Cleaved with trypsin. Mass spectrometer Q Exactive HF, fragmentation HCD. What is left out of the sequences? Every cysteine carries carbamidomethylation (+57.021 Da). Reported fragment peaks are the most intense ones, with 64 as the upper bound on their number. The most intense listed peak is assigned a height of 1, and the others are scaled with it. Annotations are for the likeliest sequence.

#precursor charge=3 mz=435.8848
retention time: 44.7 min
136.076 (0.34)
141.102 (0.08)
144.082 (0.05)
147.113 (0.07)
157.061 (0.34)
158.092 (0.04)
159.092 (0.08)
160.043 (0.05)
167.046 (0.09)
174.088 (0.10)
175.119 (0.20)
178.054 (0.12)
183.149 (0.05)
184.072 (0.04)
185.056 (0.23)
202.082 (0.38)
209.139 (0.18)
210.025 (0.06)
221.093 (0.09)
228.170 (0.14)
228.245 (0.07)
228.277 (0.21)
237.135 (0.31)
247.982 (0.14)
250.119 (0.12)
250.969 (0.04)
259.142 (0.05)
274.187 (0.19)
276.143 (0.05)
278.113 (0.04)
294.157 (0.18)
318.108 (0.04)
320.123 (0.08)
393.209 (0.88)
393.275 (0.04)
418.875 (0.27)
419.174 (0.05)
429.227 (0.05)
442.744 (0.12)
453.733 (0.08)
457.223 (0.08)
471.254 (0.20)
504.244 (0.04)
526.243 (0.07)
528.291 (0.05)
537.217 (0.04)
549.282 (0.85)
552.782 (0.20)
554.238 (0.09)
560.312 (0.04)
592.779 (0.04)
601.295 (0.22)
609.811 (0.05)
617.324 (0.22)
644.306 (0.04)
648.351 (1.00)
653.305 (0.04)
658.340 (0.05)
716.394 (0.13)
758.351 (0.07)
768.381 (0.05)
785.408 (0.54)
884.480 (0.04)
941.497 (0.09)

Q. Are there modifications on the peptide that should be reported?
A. No, none.

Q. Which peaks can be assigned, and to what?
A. {"y1 +R": 175.119, "y4 +LCT": 549.282, "y5 +V": 648.351, "y6 +H": 785.408, "y6(2+)": 393.209, "y7 +V": 884.480, "y7(2+)": 442.744, "y8 +G": 941.497, "y8(2+)": 471.254, "y9(2+) +Y": 552.782, "y10(2+) +N": 609.811, "b2 +SN": 202.082, "y1-NH3": 158.092, "y2-NH3": 259.142, "y3-NH3": 419.174, "y6-NH3": 768.381, "y10-NH3(2+)": 601.295, "b2-H2O": 184.072, "b2-NH3": 185.056, "a2": 174.088, "int VH-CO": 209.139, "int YG": 221.093, "int VH": 237.135, "int NY-CO": 250.119, "int NY": 278.113, "int GVH": 294.157, "int YGVH": 457.223, "immonium Y": 136.076}

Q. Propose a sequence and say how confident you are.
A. SNYGVHVLCTR
Match probability: 0.99

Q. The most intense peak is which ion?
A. m/z 648.351 is due to y5, that is, the last 5 residues (VLCTR), charge 1+.